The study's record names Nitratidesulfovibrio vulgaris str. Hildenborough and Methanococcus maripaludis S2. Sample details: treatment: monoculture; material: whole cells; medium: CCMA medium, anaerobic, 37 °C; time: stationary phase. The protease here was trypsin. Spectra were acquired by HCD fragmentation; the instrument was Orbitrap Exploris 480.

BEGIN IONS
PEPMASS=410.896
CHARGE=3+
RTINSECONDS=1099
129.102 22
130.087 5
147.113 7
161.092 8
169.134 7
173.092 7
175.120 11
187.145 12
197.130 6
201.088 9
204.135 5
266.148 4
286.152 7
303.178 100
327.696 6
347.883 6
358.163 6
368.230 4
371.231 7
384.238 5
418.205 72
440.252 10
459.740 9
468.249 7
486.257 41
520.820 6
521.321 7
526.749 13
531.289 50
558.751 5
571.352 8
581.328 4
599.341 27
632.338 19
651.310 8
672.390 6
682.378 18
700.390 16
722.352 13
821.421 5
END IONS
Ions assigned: 303.178 (y2), 418.205 (y3), 531.289 (y4), 486.257 (b4), 599.341 (b5), 632.338 (y5), 682.378 (b6-H2O), 700.390 (b6), 175.120 (y1), 286.152 (y2-NH3), 371.231 (b3), 468.249 (b4-H2O), 358.163 (internal LED), 672.390 (a6), 266.148 (y4++), 581.328 (b5-H2O)
Peptide candidates:
- KLEDLTIDQR (confident)
Modified residues: none; Calculated monoisotopic mass: 1229.6616 Da; Matched intensity: 67%; Backbone bonds with an ion: 7 of 9; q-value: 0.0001